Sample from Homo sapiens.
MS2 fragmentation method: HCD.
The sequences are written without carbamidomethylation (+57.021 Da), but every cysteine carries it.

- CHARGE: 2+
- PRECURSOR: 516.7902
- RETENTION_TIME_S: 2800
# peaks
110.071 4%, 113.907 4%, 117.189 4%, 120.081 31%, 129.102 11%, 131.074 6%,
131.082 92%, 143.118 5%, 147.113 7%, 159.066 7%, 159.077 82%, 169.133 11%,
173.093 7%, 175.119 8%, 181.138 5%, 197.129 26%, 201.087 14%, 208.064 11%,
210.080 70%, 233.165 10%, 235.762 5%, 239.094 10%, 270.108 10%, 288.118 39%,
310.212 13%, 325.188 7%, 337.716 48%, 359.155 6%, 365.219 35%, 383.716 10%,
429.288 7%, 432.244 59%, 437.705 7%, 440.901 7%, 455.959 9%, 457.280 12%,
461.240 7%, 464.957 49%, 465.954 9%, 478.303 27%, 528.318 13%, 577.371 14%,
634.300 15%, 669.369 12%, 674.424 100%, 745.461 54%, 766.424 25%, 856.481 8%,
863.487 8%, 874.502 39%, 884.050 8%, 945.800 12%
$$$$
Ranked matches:
* SAEAPVLFAK	99%
Chemical formula: C48H77N11O14 | Calculated mass: 1031.5651 Da | Source protein: Nuclear transcription factor Y subunit gamma (NFYC, Q13952) | Protein's organism: Homo sapiens | Observed mass: 1031.566 Da
Fragment ions:
* 674.424 = y6+
* 131.082 = a2+
* 159.077 = b2+
* 745.461 = y7+
* 337.716 = y6++
* 288.118 = b3+
* 874.502 = y8+
* 365.219 = y3+
* 120.081 = imm. F
* 478.303 = y4+
* 197.129 = int. PV
* 201.087 = int. AE
* 577.371 = y5+
* 528.318 = int. PVLFA
* 310.212 = int. PVL
* 457.280 = int. PVLF
* 169.133 = int. PV-CO
* 129.102 = y1-H2O+
* 270.108 = b3-H2O+
* 173.093 = int. AE-CO
* 147.113 = y1+
* 359.155 = b4+